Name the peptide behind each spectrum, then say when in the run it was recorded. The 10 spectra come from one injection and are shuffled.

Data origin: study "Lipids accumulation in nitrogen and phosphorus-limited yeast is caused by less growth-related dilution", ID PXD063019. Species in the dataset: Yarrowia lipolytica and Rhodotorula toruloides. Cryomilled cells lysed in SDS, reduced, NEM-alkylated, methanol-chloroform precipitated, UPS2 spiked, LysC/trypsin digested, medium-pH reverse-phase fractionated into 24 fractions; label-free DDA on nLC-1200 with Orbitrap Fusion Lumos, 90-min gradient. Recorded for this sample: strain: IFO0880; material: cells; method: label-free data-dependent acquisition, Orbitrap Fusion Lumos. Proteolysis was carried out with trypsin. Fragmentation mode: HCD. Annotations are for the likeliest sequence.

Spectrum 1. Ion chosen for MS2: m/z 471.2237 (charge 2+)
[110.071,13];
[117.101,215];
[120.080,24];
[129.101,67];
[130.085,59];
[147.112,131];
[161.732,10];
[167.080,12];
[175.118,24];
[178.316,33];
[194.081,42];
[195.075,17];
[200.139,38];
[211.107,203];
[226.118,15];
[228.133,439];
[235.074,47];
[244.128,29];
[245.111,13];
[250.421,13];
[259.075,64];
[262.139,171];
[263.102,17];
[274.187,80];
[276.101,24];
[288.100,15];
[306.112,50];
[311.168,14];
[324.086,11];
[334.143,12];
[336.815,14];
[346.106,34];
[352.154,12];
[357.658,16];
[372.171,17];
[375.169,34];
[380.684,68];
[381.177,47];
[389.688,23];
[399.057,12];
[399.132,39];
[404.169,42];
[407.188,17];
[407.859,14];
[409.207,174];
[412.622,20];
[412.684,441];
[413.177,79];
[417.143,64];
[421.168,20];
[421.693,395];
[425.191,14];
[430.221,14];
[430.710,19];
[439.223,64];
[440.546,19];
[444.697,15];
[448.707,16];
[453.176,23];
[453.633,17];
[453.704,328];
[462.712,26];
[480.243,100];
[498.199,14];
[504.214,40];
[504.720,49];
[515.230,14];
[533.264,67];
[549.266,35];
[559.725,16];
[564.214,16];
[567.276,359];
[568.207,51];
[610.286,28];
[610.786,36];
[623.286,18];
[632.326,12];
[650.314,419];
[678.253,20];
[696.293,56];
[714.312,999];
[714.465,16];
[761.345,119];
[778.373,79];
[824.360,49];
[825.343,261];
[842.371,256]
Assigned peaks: Imm-F = 120.080, y1-18 = 129.101, y1-17 = 130.085, y1 = 147.112, a2 = 200.139, b2-17 = 211.107, b2 = 228.133, int(M(ox)S) = 235.074, y2-18 = 244.128, y2-17 = 245.111, y2 = 262.139, int(FD) = 263.102, int(QM(ox)) = 276.101, int(M(ox)SA-18) = 288.100, int(M(ox)SA) = 306.112, b3-64 = 311.168, y6^2+ = 357.658, b3 = 375.169, y7-64^2+ = 389.688, y3 = 409.207, y7-18^2+ = 412.684, y7-17^2+ = 413.177, int(SAFD) = 421.168, y7^2+ = 421.693, precursor-64^2+ = 439.223, int(M(ox)SAF) = 453.176, precursor-17^2+ = 462.712, y4 = 480.243, b5-18 = 515.230, y5-18 = 549.266, y5 = 567.276, y6-64 = 650.314, y6 = 714.312, y7-64 = 778.373, y7-18 = 824.360, y7-17 = 825.343, y7 = 842.371
Call: VQM(ox)SAFDK
Confidence: very strong, 99%
Elution time: 20.0 minutes

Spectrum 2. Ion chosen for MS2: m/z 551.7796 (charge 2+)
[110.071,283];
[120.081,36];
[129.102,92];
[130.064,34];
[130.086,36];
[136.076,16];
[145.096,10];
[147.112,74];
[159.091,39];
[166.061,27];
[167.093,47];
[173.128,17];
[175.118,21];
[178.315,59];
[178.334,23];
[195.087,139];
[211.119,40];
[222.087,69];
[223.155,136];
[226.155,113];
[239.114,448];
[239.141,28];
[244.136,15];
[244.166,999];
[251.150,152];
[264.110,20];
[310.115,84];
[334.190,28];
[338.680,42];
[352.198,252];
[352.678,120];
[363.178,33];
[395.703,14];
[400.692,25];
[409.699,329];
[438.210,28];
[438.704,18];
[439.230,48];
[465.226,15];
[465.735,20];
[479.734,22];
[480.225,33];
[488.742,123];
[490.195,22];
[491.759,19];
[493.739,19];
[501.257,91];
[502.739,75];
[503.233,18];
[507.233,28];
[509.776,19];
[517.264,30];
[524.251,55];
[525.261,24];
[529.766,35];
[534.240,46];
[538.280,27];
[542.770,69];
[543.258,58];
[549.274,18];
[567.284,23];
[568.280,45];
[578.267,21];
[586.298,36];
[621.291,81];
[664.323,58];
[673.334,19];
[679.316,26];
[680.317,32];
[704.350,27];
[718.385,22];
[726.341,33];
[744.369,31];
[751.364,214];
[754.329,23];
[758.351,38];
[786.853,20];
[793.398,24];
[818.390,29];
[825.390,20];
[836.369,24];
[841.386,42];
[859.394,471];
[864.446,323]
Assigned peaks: Imm-H = 110.071, Imm-F = 120.081, y1-18 = 129.102, y1-17 = 130.086, y1 = 147.112, a2 = 211.119, int(HL-28) = 223.155, y2-18 = 226.155, b2 = 239.114, y2 = 244.166, int(HL) = 251.150, b3-18 = 334.190, b3 = 352.198, b4 = 439.230, y9^2+ = 501.257, y5 = 517.264, precursor-18^2+ = 542.770, b5 = 586.298, b6 = 673.334, b7 = 744.369, y7 = 751.364, b8-18 = 841.386, b8 = 859.394, y8 = 864.446
Call: THLSFSADPK
Confidence: very strong, 99%
Elution time: 32.3 minutes

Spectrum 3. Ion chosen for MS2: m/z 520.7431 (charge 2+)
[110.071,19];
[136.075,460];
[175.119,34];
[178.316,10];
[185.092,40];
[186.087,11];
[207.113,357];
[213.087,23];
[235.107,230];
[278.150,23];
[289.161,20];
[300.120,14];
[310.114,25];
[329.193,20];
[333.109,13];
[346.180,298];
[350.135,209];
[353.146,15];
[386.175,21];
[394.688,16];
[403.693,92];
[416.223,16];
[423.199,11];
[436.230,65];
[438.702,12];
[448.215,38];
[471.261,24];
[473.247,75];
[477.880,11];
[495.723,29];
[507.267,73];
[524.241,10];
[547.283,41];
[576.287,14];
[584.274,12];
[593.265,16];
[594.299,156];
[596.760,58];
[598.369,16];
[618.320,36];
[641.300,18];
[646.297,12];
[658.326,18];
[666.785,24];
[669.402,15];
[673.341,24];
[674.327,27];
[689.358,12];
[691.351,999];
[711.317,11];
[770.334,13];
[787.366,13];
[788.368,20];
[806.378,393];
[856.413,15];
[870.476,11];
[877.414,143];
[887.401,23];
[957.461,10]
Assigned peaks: Imm-Y = 136.075, y1 = 175.119, int(PS) = 185.092, a2 = 207.113, int(DP) = 213.087, b2 = 235.107, y2 = 289.161, int(DPS) = 300.120, y6^2+ = 346.180, b3 = 350.135, y7-18^2+ = 394.688, y7^2+ = 403.693, y3 = 436.230, y4 = 507.267, y5-18 = 576.287, y5 = 594.299, y6-18 = 673.341, y6-17 = 674.327, y6 = 691.351, y7-18 = 788.368, y7 = 806.378, y8 = 877.414
Call: YADPSAFNR
Confidence: very strong, 99%
Elution time: 31.5 minutes

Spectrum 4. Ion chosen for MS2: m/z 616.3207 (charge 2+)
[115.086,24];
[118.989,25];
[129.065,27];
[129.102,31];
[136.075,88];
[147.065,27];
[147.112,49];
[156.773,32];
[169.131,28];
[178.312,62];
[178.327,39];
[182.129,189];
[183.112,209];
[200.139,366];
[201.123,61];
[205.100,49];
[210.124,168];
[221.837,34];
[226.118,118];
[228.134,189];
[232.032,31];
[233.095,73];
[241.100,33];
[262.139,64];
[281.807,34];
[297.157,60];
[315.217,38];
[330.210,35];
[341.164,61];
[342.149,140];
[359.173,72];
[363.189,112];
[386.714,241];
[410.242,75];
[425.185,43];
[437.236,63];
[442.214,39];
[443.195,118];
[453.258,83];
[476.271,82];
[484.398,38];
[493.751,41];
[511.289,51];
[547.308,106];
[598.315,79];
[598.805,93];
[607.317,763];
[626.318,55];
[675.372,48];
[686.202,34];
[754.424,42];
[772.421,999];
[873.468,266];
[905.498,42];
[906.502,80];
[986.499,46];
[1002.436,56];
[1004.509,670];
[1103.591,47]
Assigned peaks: y1-18 = 129.102, y1 = 147.112, a2 = 200.139, int(MT-28) = 205.100, b2-18 = 210.124, int(PQ) = 226.118, b2 = 228.134, int(MT) = 233.095, y2 = 262.139, int(PQA) = 297.157, b3-18 = 341.164, b3-17 = 342.149, b3 = 359.173, y3 = 363.189, y7^2+ = 386.714, int(PQAL) = 410.242, y8^2+ = 437.236, b4-18 = 442.214, b4-17 = 443.195, y4 = 476.271, y9-18^2+ = 493.751, int(PQALT) = 511.289, y5 = 547.308, precursor-18^2+ = 607.317, int(PQALTD) = 626.318, y6 = 675.372, y7 = 772.421, y8 = 873.468, y9-18 = 986.499, y9 = 1004.509, y10 = 1103.591
Call: QVMTPQALTDK
Confidence: very strong, 99%
Elution time: 42.3 minutes

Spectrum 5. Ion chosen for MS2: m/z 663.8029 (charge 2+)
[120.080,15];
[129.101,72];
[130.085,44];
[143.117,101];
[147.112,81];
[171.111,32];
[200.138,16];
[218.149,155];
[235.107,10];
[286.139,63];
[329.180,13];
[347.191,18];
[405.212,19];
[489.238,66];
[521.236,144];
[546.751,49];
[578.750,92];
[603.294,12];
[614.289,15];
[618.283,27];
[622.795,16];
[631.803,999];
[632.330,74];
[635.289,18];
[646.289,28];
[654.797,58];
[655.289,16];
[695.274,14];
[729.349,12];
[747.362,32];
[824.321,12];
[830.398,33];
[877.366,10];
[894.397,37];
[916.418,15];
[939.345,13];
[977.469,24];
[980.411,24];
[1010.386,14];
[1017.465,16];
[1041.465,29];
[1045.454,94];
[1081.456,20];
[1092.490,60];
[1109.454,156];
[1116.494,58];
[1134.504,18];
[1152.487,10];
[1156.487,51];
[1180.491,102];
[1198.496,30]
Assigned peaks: Imm-F = 120.080, y1-18 = 129.101, y1-17 = 130.085, a2 = 143.117, y1 = 147.112, b2 = 171.111, y2-18 = 200.138, y2 = 218.149, b3 = 286.139, y3-18 = 329.180, y3 = 347.191, y8-64^2+ = 489.238, y8^2+ = 521.236, y9-64^2+ = 546.751, y9^2+ = 578.750, y10-64^2+ = 603.294, precursor-64^2+ = 631.803, y5 = 632.330, y10^2+ = 635.289, precursor-18^2+ = 654.797, precursor-17^2+ = 655.289, b6 = 695.274, y6-18 = 729.349, y6 = 747.362, y7-64 = 830.398, y7-17 = 877.366, y7 = 894.397, b8-64 = 916.418, y8-64 = 977.469, b8 = 980.411, y8 = 1041.465, b9-64 = 1045.454, a9 = 1081.456, y9-64 = 1092.490, b9 = 1109.454, b10-64 = 1116.494, y9 = 1156.487, b10 = 1180.491
Call: GLDFM(ox)DREEAK
Confidence: very strong, 99%
Elution time: 31.2 minutes

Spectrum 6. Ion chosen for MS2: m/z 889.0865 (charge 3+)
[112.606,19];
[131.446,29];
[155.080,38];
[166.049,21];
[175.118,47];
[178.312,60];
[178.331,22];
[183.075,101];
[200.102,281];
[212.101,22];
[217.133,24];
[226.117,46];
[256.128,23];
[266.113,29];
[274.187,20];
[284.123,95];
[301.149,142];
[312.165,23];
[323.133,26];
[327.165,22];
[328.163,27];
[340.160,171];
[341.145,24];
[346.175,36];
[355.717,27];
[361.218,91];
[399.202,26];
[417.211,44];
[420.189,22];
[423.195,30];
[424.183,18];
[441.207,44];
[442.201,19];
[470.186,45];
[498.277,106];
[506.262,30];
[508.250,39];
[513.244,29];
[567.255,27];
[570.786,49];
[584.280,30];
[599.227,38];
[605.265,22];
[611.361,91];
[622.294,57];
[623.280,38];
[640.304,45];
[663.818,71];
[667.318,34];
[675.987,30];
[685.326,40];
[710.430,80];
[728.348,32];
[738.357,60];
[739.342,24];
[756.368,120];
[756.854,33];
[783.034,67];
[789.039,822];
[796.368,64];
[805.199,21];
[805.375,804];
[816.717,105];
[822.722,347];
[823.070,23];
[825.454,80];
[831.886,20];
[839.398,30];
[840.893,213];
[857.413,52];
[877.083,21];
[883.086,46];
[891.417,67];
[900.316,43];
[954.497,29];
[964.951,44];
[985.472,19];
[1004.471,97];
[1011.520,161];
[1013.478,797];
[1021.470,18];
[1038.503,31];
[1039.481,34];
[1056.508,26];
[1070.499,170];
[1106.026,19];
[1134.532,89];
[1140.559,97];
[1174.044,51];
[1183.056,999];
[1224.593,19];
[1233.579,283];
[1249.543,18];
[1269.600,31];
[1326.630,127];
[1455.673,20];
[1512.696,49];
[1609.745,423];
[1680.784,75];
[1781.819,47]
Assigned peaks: int(PG) = 155.080, y1 = 175.118, b2-17 = 183.075, b2 = 200.102, int(NP) = 212.101, int(PGA) = 226.117, int(TPG) = 256.128, y2 = 274.187, b3-17 = 284.123, b3 = 301.149, int(QTP) = 327.165, int(PFT-18) = 328.163, int(PGAN) = 340.160, int(PGEG) = 341.145, int(PFT) = 346.175, y6^2+ = 355.717, y3 = 361.218, int(PFTA) = 417.211, int(PGEGE) = 470.186, y4 = 498.277, y9^2+ = 506.262, b6-18 = 508.250, y10^2+ = 570.786, int(PGANPF) = 584.280, int(PGEGEE) = 599.227, y5 = 611.361, b7-18 = 622.294, b7-17 = 623.280, b7 = 640.304, y12^2+ = 663.818, y6 = 710.430, y13^2+ = 728.348, y14^2+ = 756.854, y23^3+ = 789.039, y15-18^2+ = 796.368, y15^2+ = 805.375, y24^3+ = 822.722, y7 = 825.454, y16-18^2+ = 831.886, y16^2+ = 840.893, precursor-18^3+ = 883.086, y17^2+ = 891.417, y8 = 954.497, y18^2+ = 964.951, b10 = 985.472, y19-18^2+ = 1004.471, y9 = 1011.520, y19^2+ = 1013.478, b11-18 = 1038.503, b11-17 = 1039.481, b11 = 1056.508, y20^2+ = 1070.499, y21^2+ = 1106.026, y22^2+ = 1134.532, y10 = 1140.559, y23-18^2+ = 1174.044, y23^2+ = 1183.056, y24^2+ = 1233.579, y11 = 1269.600, y12 = 1326.630, y13 = 1455.673, y14 = 1512.696, y15 = 1609.745, y16 = 1680.784, y17 = 1781.819
Call: AQTPGANPFTAPGEGEEGEDVLHSVR
Confidence: very strong, 99%
Elution time: 60.8 minutes

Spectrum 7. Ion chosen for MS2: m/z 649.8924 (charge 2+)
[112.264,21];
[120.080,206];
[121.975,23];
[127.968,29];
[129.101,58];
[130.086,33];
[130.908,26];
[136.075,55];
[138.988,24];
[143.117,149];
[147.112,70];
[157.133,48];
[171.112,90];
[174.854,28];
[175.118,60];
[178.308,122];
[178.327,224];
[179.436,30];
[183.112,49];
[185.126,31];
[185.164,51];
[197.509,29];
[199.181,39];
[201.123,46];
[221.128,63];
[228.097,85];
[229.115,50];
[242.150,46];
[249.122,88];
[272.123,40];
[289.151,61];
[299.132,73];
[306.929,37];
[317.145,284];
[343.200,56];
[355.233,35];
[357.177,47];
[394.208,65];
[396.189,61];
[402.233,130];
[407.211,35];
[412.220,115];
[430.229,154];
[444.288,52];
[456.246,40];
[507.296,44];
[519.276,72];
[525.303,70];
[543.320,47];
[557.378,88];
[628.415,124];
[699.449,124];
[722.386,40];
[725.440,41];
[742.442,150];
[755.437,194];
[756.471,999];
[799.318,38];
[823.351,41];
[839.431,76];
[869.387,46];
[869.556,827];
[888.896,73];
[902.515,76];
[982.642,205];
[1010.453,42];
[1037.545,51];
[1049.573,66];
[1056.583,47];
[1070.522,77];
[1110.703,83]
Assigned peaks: int(LG-28) = 143.117, int(LG) = 171.112, y1 = 175.118, b3-18 = 228.097, int(GAI) = 242.150, a4 = 289.151, b4-18 = 299.132, b4 = 317.145, int(TGAI) = 343.200, int(GAIL) = 355.233, a5 = 402.233, b5-18 = 412.220, b5 = 430.229, y4 = 444.288, b6-18 = 525.303, b6 = 543.320, y5 = 557.378, y6 = 628.415, y7 = 699.449, y8 = 756.471, y9 = 869.556, y10 = 982.642, y12 = 1110.703
Call: STGAILGAALAVVR
Confidence: very strong, 99%
Elution time: 81.9 minutes

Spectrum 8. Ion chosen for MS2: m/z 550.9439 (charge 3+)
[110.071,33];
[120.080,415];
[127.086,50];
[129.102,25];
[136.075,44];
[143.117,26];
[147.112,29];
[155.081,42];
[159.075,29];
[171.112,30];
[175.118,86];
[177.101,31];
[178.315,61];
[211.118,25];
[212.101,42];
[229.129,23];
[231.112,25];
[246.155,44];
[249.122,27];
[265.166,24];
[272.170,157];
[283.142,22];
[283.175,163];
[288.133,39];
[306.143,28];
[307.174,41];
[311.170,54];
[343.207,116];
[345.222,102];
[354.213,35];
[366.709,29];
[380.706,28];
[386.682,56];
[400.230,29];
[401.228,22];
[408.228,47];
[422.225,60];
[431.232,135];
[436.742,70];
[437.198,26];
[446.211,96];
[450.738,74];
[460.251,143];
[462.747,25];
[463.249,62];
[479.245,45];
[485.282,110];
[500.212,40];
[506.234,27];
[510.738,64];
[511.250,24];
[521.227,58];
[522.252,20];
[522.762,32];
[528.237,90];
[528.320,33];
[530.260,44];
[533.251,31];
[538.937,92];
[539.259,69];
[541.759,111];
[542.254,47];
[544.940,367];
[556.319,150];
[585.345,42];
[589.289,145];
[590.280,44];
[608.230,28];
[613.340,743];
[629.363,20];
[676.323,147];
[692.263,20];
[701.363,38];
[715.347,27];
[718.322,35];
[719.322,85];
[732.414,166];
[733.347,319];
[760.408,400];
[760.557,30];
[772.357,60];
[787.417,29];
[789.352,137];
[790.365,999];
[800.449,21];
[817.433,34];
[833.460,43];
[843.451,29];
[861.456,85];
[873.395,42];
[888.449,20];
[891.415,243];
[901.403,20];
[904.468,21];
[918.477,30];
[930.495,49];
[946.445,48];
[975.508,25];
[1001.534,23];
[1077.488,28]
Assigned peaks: Imm-F = 120.080, b2-17^2+ = 127.086, int(IG-28) = 143.117, int(SA) = 159.075, int(IG) = 171.112, y1 = 175.118, y2-17 = 229.129, int(FT-18) = 231.112, y2 = 246.155, int(FT) = 249.122, int(GFT-18) = 288.133, int(GFT) = 306.143, b7^2+ = 307.174, y3 = 345.222, b8^2+ = 380.706, y8-18^2+ = 386.682, b9-18^2+ = 422.225, b9^2+ = 431.232, y9^2+ = 446.211, b10-18^2+ = 450.738, y4 = 460.251, b11-18^2+ = 479.245, b5 = 485.282, y10-18^2+ = 510.738, b12-18^2+ = 522.762, precursor-18^3+ = 544.940, b6 = 556.319, a7 = 585.345, y5 = 589.289, b7 = 613.340, y6 = 676.323, a8 = 732.414, y7 = 733.347, b8 = 760.408, y8-18 = 772.357, y8 = 790.365, a9 = 833.460, b9-18 = 843.451, b9 = 861.456, y9 = 891.415, b10 = 918.477, b11 = 975.508, y11-18 = 1077.488
Call: RIGSAAGFTGGSEDVAR
Confidence: very strong, 99%
Elution time: 34.3 minutes

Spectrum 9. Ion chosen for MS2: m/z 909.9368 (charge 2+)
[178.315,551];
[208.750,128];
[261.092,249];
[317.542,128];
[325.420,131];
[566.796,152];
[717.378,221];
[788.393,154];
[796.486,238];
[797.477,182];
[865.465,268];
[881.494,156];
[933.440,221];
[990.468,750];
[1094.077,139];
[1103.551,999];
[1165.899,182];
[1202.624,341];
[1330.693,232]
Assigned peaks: b2 = 261.092, y5 = 717.378, y7 = 933.440, y8 = 990.468, y9 = 1103.551, y10 = 1202.624, y11 = 1330.693
Call: MEVEQVLGTDEHIYR
Confidence: very strong, 99%
Elution time: 58.4 minutes

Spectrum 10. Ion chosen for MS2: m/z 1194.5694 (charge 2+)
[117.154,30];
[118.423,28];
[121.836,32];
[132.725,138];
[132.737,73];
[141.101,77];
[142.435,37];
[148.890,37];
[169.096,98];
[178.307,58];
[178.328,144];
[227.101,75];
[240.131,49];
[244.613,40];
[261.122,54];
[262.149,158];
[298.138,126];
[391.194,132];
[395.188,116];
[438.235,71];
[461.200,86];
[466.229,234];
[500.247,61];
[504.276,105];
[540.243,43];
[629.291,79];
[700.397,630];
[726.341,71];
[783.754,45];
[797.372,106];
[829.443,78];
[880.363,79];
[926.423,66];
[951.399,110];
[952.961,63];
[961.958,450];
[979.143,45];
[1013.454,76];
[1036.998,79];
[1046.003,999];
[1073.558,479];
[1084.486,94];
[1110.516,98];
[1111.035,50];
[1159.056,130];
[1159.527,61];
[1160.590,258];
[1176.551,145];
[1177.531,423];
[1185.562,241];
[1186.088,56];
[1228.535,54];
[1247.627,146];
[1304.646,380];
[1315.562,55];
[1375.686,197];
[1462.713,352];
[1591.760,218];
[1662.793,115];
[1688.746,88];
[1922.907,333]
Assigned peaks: a2 = 141.101, b2 = 169.096, int(PE) = 227.101, int(PY) = 261.122, y2 = 262.149, b3 = 298.138, y3 = 391.194, b4 = 395.188, a5 = 438.235, int(PYAE) = 461.200, b5 = 466.229, int(PAPYA) = 500.247, y4 = 504.276, int(PAPYAE) = 629.291, y6 = 700.397, b7 = 726.341, b8 = 797.372, y7 = 829.443, b9 = 926.423, y18-18^2+ = 952.961, y18^2+ = 961.958, b10 = 1013.454, y20-18^2+ = 1036.998, y20^2+ = 1046.003, y9 = 1073.558, b11 = 1084.486, y21^2+ = 1110.516, y22^2+ = 1159.056, y10 = 1160.590, precursor-18^2+ = 1185.562, b13 = 1228.535, y11 = 1247.627, y12 = 1304.646, b14 = 1315.562, y13 = 1375.686, y14 = 1462.713, y15 = 1591.760, y16 = 1662.793, b17 = 1688.746, y18 = 1922.907
Call: APEPAPYAESAGSSPFEPVIESR
Confidence: very strong, 99%
Elution time: 66.8 minutes